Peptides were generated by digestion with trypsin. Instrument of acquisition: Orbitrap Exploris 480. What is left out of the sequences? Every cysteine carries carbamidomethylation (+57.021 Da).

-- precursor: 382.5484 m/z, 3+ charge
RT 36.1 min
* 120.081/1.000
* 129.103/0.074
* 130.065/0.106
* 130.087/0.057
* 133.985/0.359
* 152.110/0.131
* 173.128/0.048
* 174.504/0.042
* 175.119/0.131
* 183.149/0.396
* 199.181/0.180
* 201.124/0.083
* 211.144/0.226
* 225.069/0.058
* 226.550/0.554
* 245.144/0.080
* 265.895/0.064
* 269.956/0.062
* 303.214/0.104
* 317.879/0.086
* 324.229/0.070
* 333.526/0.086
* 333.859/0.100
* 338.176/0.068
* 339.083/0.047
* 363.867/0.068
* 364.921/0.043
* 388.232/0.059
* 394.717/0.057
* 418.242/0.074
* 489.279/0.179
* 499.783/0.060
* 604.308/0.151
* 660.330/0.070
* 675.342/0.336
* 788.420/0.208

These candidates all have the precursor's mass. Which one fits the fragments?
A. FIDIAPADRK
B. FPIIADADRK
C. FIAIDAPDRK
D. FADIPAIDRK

B, peptide FPIIADADRK.

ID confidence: confident, 99%
Peak labels: 120.081 = Imm-F | 129.103 = y1-18 | 130.087 = y1-17 | 152.110 = y2^2+ | 183.149 = internal PI-28 | 211.144 = internal PI | 245.144 = y4^2+ | 303.214 = y2 | 324.229 = internal PII | 333.526 = y9^3+ | 333.859 = y9^3+ isotope | 338.176 = y6^2+ | 394.717 = y7^2+ | 418.242 = y3 | 489.279 = y4 | 499.783 = y9^2+ | 604.308 = y5 | 675.342 = y6 | 788.420 = y7